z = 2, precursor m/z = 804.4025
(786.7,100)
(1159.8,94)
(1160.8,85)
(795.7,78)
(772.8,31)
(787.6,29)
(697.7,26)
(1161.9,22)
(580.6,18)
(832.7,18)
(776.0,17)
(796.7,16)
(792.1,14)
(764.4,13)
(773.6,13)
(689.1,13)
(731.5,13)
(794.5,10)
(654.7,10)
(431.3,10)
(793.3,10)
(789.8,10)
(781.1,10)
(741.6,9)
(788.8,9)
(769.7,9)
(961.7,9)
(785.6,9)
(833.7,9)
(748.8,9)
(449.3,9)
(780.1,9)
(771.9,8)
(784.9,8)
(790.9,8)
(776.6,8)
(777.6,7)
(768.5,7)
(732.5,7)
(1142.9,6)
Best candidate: LTSM[Oxidation]PTETTQEVVR
How sure: fairly high
Theoretical neutral mass: 1606.7872 Da | Precursor mass error: +2.0 ppm | Bonds covered: 5 of 13 | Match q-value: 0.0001 | Observed mass: 1606.790 Da
Matched peaks:
b4-18 431.3
b4 449.3
y10^2+ 580.6
y12^2+ 697.7
y6 731.5
y6 iso1 732.5
b7 776.6
precursor-18^2+ 795.7
y7 832.7
y7 iso1 833.7
y8 961.7
y10 1159.8
y10 iso1 1160.8

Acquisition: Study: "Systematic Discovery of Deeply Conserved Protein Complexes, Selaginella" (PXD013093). Organism(s): Selaginella moellendorffii. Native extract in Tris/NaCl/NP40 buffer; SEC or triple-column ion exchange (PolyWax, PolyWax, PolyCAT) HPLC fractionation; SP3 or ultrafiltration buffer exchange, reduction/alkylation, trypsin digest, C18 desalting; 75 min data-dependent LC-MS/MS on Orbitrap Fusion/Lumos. Sample details: run type: fraction series; material: green tissue; extract: native protein extract, size exclusion chromatography; fraction: SEC fraction 26. Proteins were proteolysed with trypsin. The data come from Orbitrap Fusion Lumos. Fragment masses are of low resolution, good to about 0.5 m/z.